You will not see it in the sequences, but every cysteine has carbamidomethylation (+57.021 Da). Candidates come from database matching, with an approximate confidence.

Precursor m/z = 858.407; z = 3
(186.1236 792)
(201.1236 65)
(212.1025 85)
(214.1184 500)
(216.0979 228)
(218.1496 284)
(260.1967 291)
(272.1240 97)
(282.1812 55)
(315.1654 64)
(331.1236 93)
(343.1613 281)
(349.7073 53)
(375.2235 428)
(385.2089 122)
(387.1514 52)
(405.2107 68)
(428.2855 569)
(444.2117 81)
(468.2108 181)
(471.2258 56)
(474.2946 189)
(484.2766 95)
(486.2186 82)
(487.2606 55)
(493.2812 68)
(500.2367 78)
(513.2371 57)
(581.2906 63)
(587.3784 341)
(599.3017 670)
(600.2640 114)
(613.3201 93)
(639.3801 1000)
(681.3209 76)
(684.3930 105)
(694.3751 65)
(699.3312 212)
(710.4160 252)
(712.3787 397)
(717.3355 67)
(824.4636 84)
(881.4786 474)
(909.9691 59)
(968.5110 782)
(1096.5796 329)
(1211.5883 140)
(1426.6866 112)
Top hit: NVETSSVSQSQSQDGASGNAPNPLAK
Chance of being right: 99%
Mods: none
Elemental formula: C103H169N33O44
Explained intensity: 64%
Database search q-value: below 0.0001
Order taken from the database: N1-V2, S5-V7, S8-Q11, S12-Q13, G15-A16, P21-N22, P23-L24, A25-K26
Peak annotations: 186.1236 a2, 201.1236 y2-NH3, 212.1025 int PN, 214.1184 b2, 216.0979 int SQ, 218.1496 y2, 282.1812 int PLA, 315.1654 a3, 331.1236 int SQD, 343.1613 b3, 428.2855 y4, 444.2117 b4, 513.2371 b5-H2O, 600.2640 b6-H2O, 639.3801 y6, 699.3312 b7-H2O, 710.4160 y7, 717.3355 b7, 824.4636 y8, 881.4786 y9, 968.5110 y10, 1096.5796 y12, 1211.5883 y13, 1426.6866 y15

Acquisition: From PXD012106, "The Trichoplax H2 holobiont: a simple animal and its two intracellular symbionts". Origin (species): Trichoplax sp. H2. Experimental condition: material: whole animals. Proteins were proteolysed with trypsin. MS/MS on Q Exactive, fragmentation by HCD.